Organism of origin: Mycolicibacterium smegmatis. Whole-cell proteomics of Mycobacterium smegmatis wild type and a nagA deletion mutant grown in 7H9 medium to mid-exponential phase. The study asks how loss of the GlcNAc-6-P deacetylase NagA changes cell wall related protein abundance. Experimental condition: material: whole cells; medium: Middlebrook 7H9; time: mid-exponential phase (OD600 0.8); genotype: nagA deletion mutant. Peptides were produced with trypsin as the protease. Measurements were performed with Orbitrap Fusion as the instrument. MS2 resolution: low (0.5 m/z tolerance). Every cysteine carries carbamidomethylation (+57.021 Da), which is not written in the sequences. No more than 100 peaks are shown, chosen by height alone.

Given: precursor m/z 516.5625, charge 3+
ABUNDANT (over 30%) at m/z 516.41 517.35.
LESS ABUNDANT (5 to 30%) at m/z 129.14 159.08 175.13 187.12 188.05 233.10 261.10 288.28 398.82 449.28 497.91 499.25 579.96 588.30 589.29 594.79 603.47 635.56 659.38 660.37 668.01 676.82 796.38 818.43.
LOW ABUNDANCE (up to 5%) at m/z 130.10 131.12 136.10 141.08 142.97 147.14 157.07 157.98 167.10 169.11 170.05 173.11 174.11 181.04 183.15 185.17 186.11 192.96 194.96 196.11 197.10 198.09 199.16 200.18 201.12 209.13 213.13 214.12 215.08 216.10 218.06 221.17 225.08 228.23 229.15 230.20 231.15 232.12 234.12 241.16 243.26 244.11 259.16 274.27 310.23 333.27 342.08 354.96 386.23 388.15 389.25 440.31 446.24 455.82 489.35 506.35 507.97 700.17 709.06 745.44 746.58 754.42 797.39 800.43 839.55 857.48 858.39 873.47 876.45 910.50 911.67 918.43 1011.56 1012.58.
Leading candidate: MEEM(ox)TNHAAGWVR
Certainty: high
Modifications: oxidation on M4
Monoisotopic mass: 1546.6657 Da
Precursor mass error: -0.0 ppm
Bond coverage: 11 of 12
Protein match: Large ribosomal subunit assembly factor BipA (typA, I7G6X1)
Position in protein: 452-464
Protein's organism: Mycolicibacterium smegmatis
Order not shown by the fragments: G10-W11
Fragment matches: y1 +R = 175.13; y2 +V = 274.27; y4²⁺ +GW = 259.16; y5 +A = 588.30; y6 +A = 659.38; y7 +H = 796.38; y7²⁺ = 398.82; y8 +N = 910.50; y8²⁺ = 455.82; y9 +T = 1011.56; y9²⁺ = 506.35; y10²⁺ +M(ox) = 579.96; y12²⁺ +EE = 709.06; b2 +ME = 261.10; y4-H2O = 499.25; a2 = 233.10; imm W = 159.08; y5 iso1 = 589.29; y6 iso1 = 660.37; y7 iso1 = 797.39